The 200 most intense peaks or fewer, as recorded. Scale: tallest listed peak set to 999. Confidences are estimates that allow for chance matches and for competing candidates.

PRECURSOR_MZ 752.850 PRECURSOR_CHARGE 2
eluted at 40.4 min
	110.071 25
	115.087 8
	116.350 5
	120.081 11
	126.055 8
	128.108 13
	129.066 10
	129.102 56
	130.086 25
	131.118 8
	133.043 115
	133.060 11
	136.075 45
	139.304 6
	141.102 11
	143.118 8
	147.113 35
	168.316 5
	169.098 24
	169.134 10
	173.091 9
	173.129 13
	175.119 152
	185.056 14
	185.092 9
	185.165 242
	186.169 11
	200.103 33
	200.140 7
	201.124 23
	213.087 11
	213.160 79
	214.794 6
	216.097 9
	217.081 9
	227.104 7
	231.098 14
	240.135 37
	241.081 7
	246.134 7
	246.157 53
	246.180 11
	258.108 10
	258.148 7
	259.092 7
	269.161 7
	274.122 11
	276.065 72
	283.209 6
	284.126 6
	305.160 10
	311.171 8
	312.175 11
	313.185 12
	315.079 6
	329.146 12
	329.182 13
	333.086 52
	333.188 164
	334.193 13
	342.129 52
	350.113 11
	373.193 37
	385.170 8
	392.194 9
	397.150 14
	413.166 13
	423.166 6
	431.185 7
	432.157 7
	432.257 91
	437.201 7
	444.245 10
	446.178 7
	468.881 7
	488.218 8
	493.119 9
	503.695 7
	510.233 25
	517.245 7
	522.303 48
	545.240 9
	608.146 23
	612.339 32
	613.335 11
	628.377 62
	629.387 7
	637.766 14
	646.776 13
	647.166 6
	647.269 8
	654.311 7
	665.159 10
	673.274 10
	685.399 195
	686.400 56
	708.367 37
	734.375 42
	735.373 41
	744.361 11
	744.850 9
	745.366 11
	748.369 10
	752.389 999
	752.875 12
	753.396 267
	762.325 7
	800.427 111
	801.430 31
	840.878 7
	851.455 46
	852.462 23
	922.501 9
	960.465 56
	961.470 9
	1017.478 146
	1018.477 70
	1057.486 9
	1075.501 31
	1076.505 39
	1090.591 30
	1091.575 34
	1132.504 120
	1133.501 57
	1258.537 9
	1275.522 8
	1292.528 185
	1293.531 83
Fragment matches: [(175.119, "y1 +R"), (333.188, "y3 +GT"), (432.257, "y4 +V"), (628.377, "y6 +PV"), (685.399, "y7 +G"), (800.427, "y8 +N[+0.9840]"), (960.465, "y9 +C[+57.0215]"), (1017.478, "y10 +G"), (1132.504, "y11 +D"), (1292.528, "y12 +C[+57.0215]"), (646.776, "y12++"), (213.160, "b2 +VI"), (373.193, "b3 +C[+57.0215]"), (488.218, "b4 +D"), (545.240, "b5 +G"), (637.766, "y12-H2O++"), (185.165, "a2"), (517.245, "a5"), (274.122, "internal IC[+57.0215]"), (276.065, "internal C[+57.0215]D"), (333.086, "internal C[+57.0215]DG"), (493.119, "internal C[+57.0215]DGC[+57.0215]"), (133.043, "Imm-C(cam)"), (186.169, "a2 M+1"), (334.193, "y3 M+1"), (686.400, "y7 M+1"), (801.430, "y8 M+1"), (961.470, "y9 M+1"), (1018.477, "y10 M+1"), (1133.501, "y11 M+1"), (1293.531, "y12 M+1")]
Leading candidate: VIC[+57.0215]DGC[+57.0215]N[+0.9840]GPVVGTR
Confidence: confident
Modified residues: carbamidomethylation on C3, carbamidomethylation on C6 and deamidation on N7 | Calculated monoisotopic mass: 1503.6810 Da | Matched intensity: 45% | Source protein: Sequestosome-1 (SQSTM1, Q13501) | Organism: Homo sapiens | Measured neutral mass: 1503.685 Da | Order not shown by the fragments: V1-I2, P9-V10, G12-T13

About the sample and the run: Sample: Homo sapiens. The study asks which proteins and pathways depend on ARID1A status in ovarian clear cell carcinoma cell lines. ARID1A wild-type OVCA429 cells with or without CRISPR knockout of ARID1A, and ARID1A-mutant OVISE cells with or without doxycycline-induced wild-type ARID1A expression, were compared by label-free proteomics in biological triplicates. Recorded for this sample: material: cultured cells; medium: RPMI 1640 with 10% fetal calf serum. The peptide ions were fragmented by HCD.